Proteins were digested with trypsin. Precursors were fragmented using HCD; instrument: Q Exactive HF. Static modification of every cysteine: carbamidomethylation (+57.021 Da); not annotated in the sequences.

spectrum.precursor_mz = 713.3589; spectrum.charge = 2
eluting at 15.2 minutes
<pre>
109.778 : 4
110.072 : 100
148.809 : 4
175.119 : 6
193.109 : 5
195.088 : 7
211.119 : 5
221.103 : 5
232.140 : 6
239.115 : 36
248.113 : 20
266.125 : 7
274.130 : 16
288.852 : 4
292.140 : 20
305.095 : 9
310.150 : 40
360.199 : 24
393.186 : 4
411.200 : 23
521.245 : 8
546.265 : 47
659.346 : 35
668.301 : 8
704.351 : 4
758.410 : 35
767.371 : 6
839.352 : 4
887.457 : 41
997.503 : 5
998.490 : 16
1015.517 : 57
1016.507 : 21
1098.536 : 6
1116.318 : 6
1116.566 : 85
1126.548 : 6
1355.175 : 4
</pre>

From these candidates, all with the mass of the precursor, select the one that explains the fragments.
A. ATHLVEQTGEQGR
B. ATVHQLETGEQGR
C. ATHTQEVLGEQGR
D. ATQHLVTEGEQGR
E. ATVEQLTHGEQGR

Option C. Totals of matched b and y ions: 6 for A, 4 for B, 13 for C, 4 for D and 4 for E.

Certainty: confident, 99%
Peak annotations:
110.072: Imm-H
1116.566: y_10
1015.517: y_9
546.265: y_5
887.457: y_8
310.150: b_3
239.115: int TH
758.410: y_7
659.346: y_6
360.199: y_3
411.200: b_4
292.140: b_3-H2O
998.490: y_9-NH3
668.301: b_6
521.245: b_5-H2O
767.371: b_7
175.119: y_1
232.140: y_2
221.103: int TH-H2O
211.119: int TH-CO
997.503: y_9-H2O
393.186: b_4-H2O
704.351: precursor-H2O++